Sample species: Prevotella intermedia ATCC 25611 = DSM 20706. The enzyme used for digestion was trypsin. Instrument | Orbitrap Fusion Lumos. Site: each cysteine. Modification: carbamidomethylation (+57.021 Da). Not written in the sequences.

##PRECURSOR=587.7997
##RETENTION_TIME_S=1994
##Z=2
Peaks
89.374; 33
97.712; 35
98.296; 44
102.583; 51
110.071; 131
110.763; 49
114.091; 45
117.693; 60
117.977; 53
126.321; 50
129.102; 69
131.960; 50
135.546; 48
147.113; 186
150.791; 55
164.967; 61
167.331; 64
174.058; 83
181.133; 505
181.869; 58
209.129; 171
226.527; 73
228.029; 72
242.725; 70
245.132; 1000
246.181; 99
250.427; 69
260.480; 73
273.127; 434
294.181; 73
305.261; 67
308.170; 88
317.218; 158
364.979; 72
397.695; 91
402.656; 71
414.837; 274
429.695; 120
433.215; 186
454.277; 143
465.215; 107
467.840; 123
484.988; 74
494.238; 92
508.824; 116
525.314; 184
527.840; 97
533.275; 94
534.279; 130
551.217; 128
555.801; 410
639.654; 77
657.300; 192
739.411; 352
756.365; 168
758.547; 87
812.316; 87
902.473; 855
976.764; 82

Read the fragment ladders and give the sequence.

In neutral form, the 2+ precursor at m/z 587.7997 has a mass of 1173.585 Da.

y ions read from the C-terminal end; the starting point is water plus a proton (19.018):
y1 147.113: +128.095 = K
y2 246.181: +99.068 = V
y3 317.218: +71.037 = A
y4 454.277: +137.059 = H
y5 525.314: +71.037 = A
y7 739.411: +214.097 = a gap consistent with D + V
y8 902.473: +163.062 = Y
Subtract the last y ion from the whole peptide (MH+): 272.12 = a stretch of undetermined residues

The b ladder begins at 1.007 (a proton) and is read from the N-terminus:
b1 174.058: +173.051 = M(+15.99) with the terminal +26.02
b2 273.127: +99.069 = V
b4 551.217: +278.090 = a gap consistent with D + Y, or F + M, or M + M(+15.99)

Joining the ladders at b 551.217 and y 739.411: 115.03 = D
Joining the ladders at b 551.217 and y 525.314: 99.07 = V

The match is (+26)-M(ox)VYDVAHAVK (calculated mass 1173.585 Da).

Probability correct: 85%
Marked peaks: imm H = 110.07, y1-H2O+ = 129.10, y1+ = 147.11, b1+ = 174.06, b2-CH4SO+ = 209.13, a2+ = 245.13, y2+ = 246.18, b2+ = 273.13, int. VAH = 308.17, y3+ = 317.22, b7++ = 429.70, y4+ = 454.28, b8++ = 465.22, y5+ = 525.31, b4+ = 551.22, precursor-CH4SO++ = 555.80, y7+ = 739.41, y8+ = 902.47